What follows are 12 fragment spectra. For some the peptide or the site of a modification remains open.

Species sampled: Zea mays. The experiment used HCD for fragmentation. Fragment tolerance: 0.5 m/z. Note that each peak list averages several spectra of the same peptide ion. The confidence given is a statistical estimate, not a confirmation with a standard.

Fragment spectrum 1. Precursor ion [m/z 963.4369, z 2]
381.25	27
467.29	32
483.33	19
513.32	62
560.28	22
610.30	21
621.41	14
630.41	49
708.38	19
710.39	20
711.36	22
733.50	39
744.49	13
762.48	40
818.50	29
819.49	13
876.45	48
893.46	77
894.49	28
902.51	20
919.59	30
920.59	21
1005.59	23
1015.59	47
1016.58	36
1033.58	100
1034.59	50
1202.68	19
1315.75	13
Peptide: HLFSYIGTNPANDDNTF (0.90)
Stretches of unproven order: H1-G7, P10-N12, N15-F17
Fragment matches:
381.25	27	y3
467.29	32	b4-H2O
483.33	19	?
513.32	62	?
560.28	22	?
610.30	21	?
621.41	14	?
630.41	49	b5-H2O
708.38	19	y6-NH3
710.39	20	?
711.36	22	?
733.50	39	a6
744.49	13	?
762.48	40	?
818.50	29	b7
819.49	13	b7 M+1
876.45	48	y8-NH3
893.46	77	y8
894.49	28	y8 M+1
902.51	20	b8-NH3
919.59	30	b8
920.59	21	b8 M+1
1005.59	23	a9
1015.59	47	b9-H2O
1016.58	36	b9-H2O M+1
1033.58	100	b9
1034.59	50	b9 M+1
1202.68	19	?
1315.75	13	b12

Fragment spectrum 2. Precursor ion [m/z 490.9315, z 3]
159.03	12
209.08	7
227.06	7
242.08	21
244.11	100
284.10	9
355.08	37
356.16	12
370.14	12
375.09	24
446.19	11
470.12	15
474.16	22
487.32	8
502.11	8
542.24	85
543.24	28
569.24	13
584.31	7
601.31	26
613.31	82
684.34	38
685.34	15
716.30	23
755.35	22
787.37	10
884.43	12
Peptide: ITSADVEAAAGIQPK (0.90)
Stretches of unproven order: I1-V6, G11-Q13, P14-K15
Fragment matches:
159.03	12	?
209.08	7	?
227.06	7	y2-NH3
242.08	21	?
244.11	100	y2
284.10	9	b3-H2O
355.08	37	b4-H2O or y3-NH3
356.16	12	?
370.14	12	?
375.09	24	?
446.19	11	?
470.12	15	b5-H2O
474.16	22	?
487.32	8	?
502.11	8	?
542.24	85	y5
543.24	28	y5 M+1
569.24	13	b6-H2O
584.31	7	?
601.31	26	?
613.31	82	y6
684.34	38	y7
685.34	15	y7 M+1
716.30	23	b7
755.35	22	y8
787.37	10	b8
884.43	12	y9

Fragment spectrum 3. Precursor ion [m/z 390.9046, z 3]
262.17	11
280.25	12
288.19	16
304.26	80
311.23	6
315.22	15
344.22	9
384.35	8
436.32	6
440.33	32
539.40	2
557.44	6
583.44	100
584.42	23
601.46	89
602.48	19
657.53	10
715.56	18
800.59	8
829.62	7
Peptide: FRPLSLNVPK (0.90)
Stretches of unproven order: F1-R2, P3-L4, L6-K10
Fragment matches:
262.17	11	?
280.25	12	?
288.19	16	?
304.26	80	b2
311.23	6	?
315.22	15	?
344.22	9	?
384.35	8	b3-NH3
436.32	6	?
440.33	32	y4-NH3
539.40	2	?
557.44	6	?
583.44	100	b5-H2O
584.42	23	b5-H2O M+1
601.46	89	b5
602.48	19	b5 M+1
657.53	10	y6
715.56	18	?
800.59	8	?
829.62	7	?

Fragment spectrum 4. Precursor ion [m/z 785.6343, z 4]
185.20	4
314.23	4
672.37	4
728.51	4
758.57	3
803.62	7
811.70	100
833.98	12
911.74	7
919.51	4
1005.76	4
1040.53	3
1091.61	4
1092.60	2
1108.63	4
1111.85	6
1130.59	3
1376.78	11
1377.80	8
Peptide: FVVEGAAEDPDTSTVPATLMPHYPRPDAR (0.60)
Fragment matches:
185.20	4	?
314.23	4	?
672.37	4	?
728.51	4	?
758.57	3	?
803.62	7	b8
811.70	100	y14²⁺
833.98	12	?
911.74	7	y16²⁺
919.51	4	?
1005.76	4	y18²⁺
1040.53	3	?
1091.61	4	y9-NH3
1092.60	2	y9-NH3 M+1
1108.63	4	y9
1111.85	6	y20²⁺
1130.59	3	b11
1376.78	11	?
1377.80	8	?

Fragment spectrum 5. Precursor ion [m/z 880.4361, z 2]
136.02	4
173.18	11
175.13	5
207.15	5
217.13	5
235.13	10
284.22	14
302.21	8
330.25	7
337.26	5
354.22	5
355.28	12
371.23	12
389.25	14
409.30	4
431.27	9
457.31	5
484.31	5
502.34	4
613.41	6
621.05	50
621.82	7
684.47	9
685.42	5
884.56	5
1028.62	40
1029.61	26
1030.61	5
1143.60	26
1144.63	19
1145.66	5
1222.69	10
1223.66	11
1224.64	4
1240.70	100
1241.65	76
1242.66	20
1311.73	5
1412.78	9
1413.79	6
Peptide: FSITAPN[Deamidated]GSSIAGFYAR (0.99)
Stretches of unproven order: F1-S2, G8-S9, S10-I11, G13-F14, Y15-A16
Fragment matches:
136.02	4	Imm-Y
173.18	11	?
175.13	5	y1
207.15	5	a2
217.13	5	b2-H2O
235.13	10	b2
284.22	14	?
302.21	8	?
330.25	7	b3-H2O
337.26	5	?
354.22	5	?
355.28	12	?
371.23	12	?
389.25	14	?
409.30	4	y3
431.27	9	b4-H2O
457.31	5	?
484.31	5	?
502.34	4	b5-H2O
613.41	6	y5
621.05	50	y12²⁺
621.82	7	?
684.47	9	y6
685.42	5	y6 M+1
884.56	5	y8
1028.62	40	y10
1029.61	26	y10 M+1
1030.61	5	?
1143.60	26	y11
1144.63	19	y11 M+1
1145.66	5	?
1222.69	10	y12-H2O
1223.66	11	y12-NH3
1224.64	4	y12-NH3 M+1
1240.70	100	y12
1241.65	76	y12 M+1
1242.66	20	?
1311.73	5	y13
1412.78	9	y14
1413.79	6	y14 M+1

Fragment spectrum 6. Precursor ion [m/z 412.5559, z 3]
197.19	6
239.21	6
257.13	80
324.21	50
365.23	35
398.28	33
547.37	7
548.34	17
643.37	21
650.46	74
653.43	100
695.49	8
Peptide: HFLDASLPAHK (0.60)
Fragment matches:
197.19	6	?
239.21	6	?
257.13	80	a2 or b4²⁺
324.21	50	?
365.23	35	?
398.28	33	b3
547.37	7	y5-H2O
548.34	17	y5-NH3
643.37	21	a6
650.46	74	?
653.43	100	?
695.49	8	?

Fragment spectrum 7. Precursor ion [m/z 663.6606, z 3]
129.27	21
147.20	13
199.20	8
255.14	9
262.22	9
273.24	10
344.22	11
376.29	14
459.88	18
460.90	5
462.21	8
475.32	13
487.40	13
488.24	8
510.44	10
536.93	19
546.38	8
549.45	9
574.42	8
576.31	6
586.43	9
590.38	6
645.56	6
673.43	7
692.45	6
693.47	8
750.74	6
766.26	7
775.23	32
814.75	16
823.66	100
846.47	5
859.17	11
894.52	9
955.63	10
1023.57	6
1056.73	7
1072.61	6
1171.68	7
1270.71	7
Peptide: GSQAPPEEHTGPQVVVNDK (0.99)
Stretches of unproven order: G1-Q3, P6-H9, P12-Q13
Fragment matches:
129.27	21	y1-H2O
147.20	13	y1
199.20	8	?
255.14	9	b3-H2O
262.22	9	y2
273.24	10	b3
344.22	11	b4
376.29	14	y3
459.88	18	?
460.90	5	?
462.21	8	?
475.32	13	y4
487.40	13	?
488.24	8	?
510.44	10	a6
536.93	19	?
546.38	8	b11²⁺
549.45	9	y15³⁺
574.42	8	y5
576.31	6	?
586.43	9	?
590.38	6	?
645.56	6	?
673.43	7	y6
692.45	6	?
693.47	8	?
750.74	6	?
766.26	7	?
775.23	32	y14²⁺
814.75	16	?
823.66	100	y15²⁺
846.47	5	?
859.17	11	y16²⁺
894.52	9	?
955.63	10	y9
1023.57	6	?
1056.73	7	y10
1072.61	6	?
1171.68	7	?
1270.71	7	?

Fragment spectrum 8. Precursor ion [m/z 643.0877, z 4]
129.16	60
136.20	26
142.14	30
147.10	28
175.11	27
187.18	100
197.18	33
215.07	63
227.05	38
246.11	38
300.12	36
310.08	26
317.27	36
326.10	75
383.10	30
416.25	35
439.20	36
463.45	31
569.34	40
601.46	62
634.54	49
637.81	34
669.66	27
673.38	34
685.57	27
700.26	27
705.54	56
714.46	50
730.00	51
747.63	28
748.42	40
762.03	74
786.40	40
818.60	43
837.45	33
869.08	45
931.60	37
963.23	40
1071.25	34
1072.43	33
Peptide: ITITSESTTIIAHPSM[Oxidation]RPEIEAR (0.99)
Stretches of unproven order: I1-T2, I3-T4, S5-E6, S7-T8, P14-R17, P18-E21
Fragment matches:
129.16	60	?
136.20	26	?
142.14	30	?
147.10	28	?
175.11	27	y1
187.18	100	a2
197.18	33	?
215.07	63	b2
227.05	38	?
246.11	38	y2
300.12	36	a3
310.08	26	b3-H2O
317.27	36	?
326.10	75	?
383.10	30	?
416.25	35	?
439.20	36	?
463.45	31	?
569.34	40	?
601.46	62	y10²⁺
634.54	49	?
637.81	34	?
669.66	27	y11²⁺
673.38	34	?
685.57	27	?
700.26	27	?
705.54	56	y12²⁺
714.46	50	y6
730.00	51	?
747.63	28	?
748.42	40	?
762.03	74	y13²⁺
786.40	40	?
818.60	43	y14²⁺
837.45	33	?
869.08	45	y15²⁺
931.60	37	?
963.23	40	y17²⁺
1071.25	34	y19²⁺
1072.43	33	?

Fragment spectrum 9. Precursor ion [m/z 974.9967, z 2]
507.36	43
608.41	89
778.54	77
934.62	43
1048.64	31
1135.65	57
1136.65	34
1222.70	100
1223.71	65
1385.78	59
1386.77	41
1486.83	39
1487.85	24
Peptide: FTLTTYSSNGVAVTATSTK (0.99)
Stretches of unproven order: F1-T4, G10-V11, A12-V13, A15-K19
Fragment matches:
507.36	43	y5
608.41	89	y6
778.54	77	y8
934.62	43	y10
1048.64	31	y11
1135.65	57	y12
1136.65	34	y12 M+1
1222.70	100	y13
1223.71	65	y13 M+1
1385.78	59	y14
1386.77	41	y14 M+1
1486.83	39	y15
1487.85	24	y15 M+1

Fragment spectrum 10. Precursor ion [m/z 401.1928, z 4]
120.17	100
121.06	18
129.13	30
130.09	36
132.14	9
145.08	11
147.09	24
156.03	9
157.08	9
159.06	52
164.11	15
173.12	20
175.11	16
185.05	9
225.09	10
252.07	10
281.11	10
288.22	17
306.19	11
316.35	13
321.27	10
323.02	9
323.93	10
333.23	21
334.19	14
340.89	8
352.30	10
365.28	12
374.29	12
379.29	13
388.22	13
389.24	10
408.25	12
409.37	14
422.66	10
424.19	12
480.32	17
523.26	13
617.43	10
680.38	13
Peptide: FN[Deamidated]GGGHVN[Deamidated]HSIFWK (0.90)
Stretches of unproven order: F1-H9, S10-I11
Fragment matches:
120.17	100	Imm-F
121.06	18	?
129.13	30	y1-H2O
130.09	36	y1-NH3
132.14	9	?
145.08	11	?
147.09	24	y1
156.03	9	?
157.08	9	?
159.06	52	Imm-W
164.11	15	?
173.12	20	?
175.11	16	?
185.05	9	?
225.09	10	?
252.07	10	?
281.11	10	?
288.22	17	?
306.19	11	?
316.35	13	?
321.27	10	?
323.02	9	?
323.93	10	?
333.23	21	y2
334.19	14	?
340.89	8	y5²⁺
352.30	10	?
365.28	12	?
374.29	12	?
379.29	13	?
388.22	13	?
389.24	10	?
408.25	12	?
409.37	14	y6²⁺ or y10³⁺
422.66	10	?
424.19	12	?
480.32	17	y3
523.26	13	?
617.43	10	?
680.38	13	y5

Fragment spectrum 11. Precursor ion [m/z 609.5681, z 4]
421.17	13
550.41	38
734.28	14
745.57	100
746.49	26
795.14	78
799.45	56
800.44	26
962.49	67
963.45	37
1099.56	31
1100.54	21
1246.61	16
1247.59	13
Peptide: IGDIYDGIVGSVFHYGAFVHLR (0.90)
Stretches of unproven order: I1-G7, G10-V12, G16-R22
Fragment matches:
421.17	13	?
550.41	38	y9²⁺
734.28	14	b7
745.57	100	y13²⁺
746.49	26	?
795.14	78	y14²⁺
799.45	56	y7
800.44	26	y7 M+1
962.49	67	y8
963.45	37	y8 M+1
1099.56	31	y9
1100.54	21	y9 M+1
1246.61	16	y10
1247.59	13	y10 M+1

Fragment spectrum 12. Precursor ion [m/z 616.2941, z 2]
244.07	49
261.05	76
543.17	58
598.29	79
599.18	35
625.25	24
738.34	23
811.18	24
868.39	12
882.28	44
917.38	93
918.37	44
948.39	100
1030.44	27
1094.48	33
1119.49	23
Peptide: HLVAGEMEAM[Oxidation]K (0.85) or HLVAGEM[Oxidation]EAMK (0.15)
Stretches of unproven order: L2-V3, G5-E6, E8-M10
Fragment matches under the best match:
244.07	49	?
261.05	76	?
543.17	58	b10²⁺
598.29	79	?
599.18	35	?
625.25	24	y5
738.34	23	b7
811.18	24	y7
868.39	12	?
882.28	44	y8
917.38	93	?
918.37	44	?
948.39	100	?
1030.44	27	?
1094.48	33	y10
1119.49	23	?